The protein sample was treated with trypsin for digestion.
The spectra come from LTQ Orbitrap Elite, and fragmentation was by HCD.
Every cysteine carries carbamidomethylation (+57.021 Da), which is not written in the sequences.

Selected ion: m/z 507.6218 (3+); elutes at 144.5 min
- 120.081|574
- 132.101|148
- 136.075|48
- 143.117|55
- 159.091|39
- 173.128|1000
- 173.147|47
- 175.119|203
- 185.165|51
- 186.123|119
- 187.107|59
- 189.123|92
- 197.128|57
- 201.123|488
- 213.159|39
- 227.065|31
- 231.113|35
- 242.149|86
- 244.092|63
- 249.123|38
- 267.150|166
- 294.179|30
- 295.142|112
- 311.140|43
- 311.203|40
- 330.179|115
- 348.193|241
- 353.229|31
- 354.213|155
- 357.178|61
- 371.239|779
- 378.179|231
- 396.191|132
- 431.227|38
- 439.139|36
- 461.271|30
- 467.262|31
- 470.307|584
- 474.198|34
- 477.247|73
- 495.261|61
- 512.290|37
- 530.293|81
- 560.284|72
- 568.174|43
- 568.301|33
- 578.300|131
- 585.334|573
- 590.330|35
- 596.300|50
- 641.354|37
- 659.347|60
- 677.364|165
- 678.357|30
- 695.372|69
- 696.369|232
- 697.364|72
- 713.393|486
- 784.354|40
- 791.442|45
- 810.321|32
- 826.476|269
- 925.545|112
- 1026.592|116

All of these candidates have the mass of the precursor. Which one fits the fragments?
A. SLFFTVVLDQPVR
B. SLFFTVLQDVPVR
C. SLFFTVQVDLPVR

SLFFTVLQDVPVR (B).

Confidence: confident
Peak annotations: [(120.08, "immonium F"), (173.13, "a2"), (175.12, "y1"), (185.17, "int VL-CO"), (186.12, "y3²⁺"), (197.13, "int VP"), (201.12, "b2"), (213.16, "int VL"), (231.11, "int FT-H2O"), (242.15, "int LQ"), (244.09, "int QD"), (249.12, "int FT"), (267.15, "int FF-CO"), (295.14, "int FF"), (330.18, "b3-H2O"), (348.19, "b3"), (353.23, "y3-H2O"), (354.21, "y3-NH3"), (357.18, "int LQD"), (371.24, "y3"), (378.18, "int FFT-H2O"), (396.19, "int FFT"), (461.27, "int FTVL"), (467.26, "a4"), (470.31, "y4"), (477.25, "b4-H2O"), (495.26, "b4"), (578.30, "b5-H2O"), (585.33, "y5"), (596.30, "b5"), (677.36, "b6-H2O"), (695.37, "b6"), (696.37, "y6-NH3"), (713.39, "y6"), (826.48, "y7"), (925.55, "y8"), (1026.59, "y9")]